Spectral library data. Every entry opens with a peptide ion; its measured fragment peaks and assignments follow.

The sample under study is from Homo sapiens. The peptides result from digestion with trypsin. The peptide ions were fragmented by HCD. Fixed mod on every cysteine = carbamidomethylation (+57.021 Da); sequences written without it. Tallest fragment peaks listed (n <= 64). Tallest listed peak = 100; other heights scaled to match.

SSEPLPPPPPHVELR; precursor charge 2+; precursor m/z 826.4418
102.056 9 E immonium
110.072 45 H immonium
120.081 50
126.055 36
129.103 59
130.086 25
136.076 71
138.054 8
147.113 52
157.133 18
158.092 9 y1-NH3
175.120 53 y1
183.149 27
185.129 49
195.113 16
201.123 15
207.112 18
209.106 28
211.144 24
227.103 28
235.108 16
244.092 8
249.123 9
249.159 16
256.165 100
276.170 21
277.118 7
277.154 19
286.104 10 b3-H2O
288.204 71 y2
294.181 70
302.114 9
306.145 49
346.138 16
348.191 24
374.205 8
375.210 9
375.716 17
382.207 8
383.153 15 b4-H2O
391.234 62
401.167 7 b4
407.264 25
410.201 17
419.229 62
420.232 76
424.243 44 y7++
472.769 50 y8++
488.295 15
505.321 18
521.295 51 y9++
533.313 8
539.241 45
567.298 19
569.821 36 y10++
571.327 22
575.288 7
642.367 26
750.426 30 y6
847.480 32 y7
944.530 74 y8
1041.584 49 y9
1047.460 34
1138.638 88 y10
ID confidence: confident, 99%

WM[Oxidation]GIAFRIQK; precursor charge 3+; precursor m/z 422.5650
101.070 5 Q immonium
102.055 15
120.080 8 F immonium
129.102 18 y1-H2O
130.065 11
130.086 12 y1-NH3
132.080 23
143.118 20
147.112 16 y1
159.091 100 W immonium
170.060 97
171.113 8
179.044 6
200.103 12
200.139 5
205.064 15
226.155 8
227.678 18
244.165 63
253.096 19
253.166 4
254.150 6
258.144 6 y2-NH3
270.122 5 b2-CH4SO
270.193 7
290.154 8
299.171 4
313.187 6
318.146 15 internal M[Oxidation]GI
343.232 10
381.733 13 y6++
383.275 13
395.556 21
401.569 4
416.890 13 parent-NH3+++
435.252 4
438.279 6 y7++
454.268 7
454.352 6
466.787 23 y8++
471.294 12
482.343 25
494.294 7
499.797 4
505.784 5
508.304 30 y9-CH4SO++
527.303 4
540.303 23 y9++
542.329 33
544.361 5 y4
576.305 4
583.391 11
611.386 71
612.401 4
632.384 5
655.411 12
691.424 18 y5
724.471 13
745.439 9 y6-NH3
762.460 52 y6
784.471 5
795.522 5
875.572 4
932.572 8 y8
ID confidence: confident, 99%